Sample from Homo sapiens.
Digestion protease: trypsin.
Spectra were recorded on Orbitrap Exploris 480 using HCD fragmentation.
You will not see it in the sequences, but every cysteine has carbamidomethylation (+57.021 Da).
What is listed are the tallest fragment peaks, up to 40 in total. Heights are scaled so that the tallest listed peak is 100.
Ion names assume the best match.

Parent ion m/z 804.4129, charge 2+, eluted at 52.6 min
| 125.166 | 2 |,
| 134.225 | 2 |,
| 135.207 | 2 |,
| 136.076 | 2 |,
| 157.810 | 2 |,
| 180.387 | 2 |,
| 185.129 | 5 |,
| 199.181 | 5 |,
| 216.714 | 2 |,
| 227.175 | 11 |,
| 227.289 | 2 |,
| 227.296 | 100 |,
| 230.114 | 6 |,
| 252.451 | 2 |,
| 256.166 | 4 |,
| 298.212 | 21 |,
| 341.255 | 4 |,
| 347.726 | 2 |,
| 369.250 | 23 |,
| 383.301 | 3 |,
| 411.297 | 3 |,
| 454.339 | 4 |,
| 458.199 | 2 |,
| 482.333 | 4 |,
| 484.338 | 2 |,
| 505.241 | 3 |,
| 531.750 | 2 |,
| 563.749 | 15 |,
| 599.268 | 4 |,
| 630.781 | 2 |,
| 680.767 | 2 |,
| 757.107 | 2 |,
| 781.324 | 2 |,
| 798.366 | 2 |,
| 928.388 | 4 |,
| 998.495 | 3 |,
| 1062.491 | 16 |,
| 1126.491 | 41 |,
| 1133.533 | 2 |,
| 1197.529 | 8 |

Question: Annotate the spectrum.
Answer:
505.241: y4
781.324: y6 +EM(ox)
928.388: y7 +F
1126.491: y9 +PT
563.749: y9++
1197.529: y10 +A
599.268: y10++
227.175: b2 +IL
298.212: b3 +A
411.297: b4 +L
482.333: b5 +A
1062.491: y9-CH4SO
531.750: y9-CH4SO++
1133.533: y10-CH4SO
199.181: a2
383.301: a4
454.339: a5
256.166: internal ALA
369.250: internal LALA

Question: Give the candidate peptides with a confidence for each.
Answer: ILALAPTFEM(ox)NPM(ox)K [0.99]

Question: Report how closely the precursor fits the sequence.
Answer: Theory gives m/z 804.4122; the error is then +0.8 ppm.

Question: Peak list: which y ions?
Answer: y4, y6, y7, y9 and y10.

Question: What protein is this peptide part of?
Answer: Contactin-1 (CNTN1, Q12860), residues 408 to 421.

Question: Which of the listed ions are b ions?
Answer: b2, b3, b4 and b5.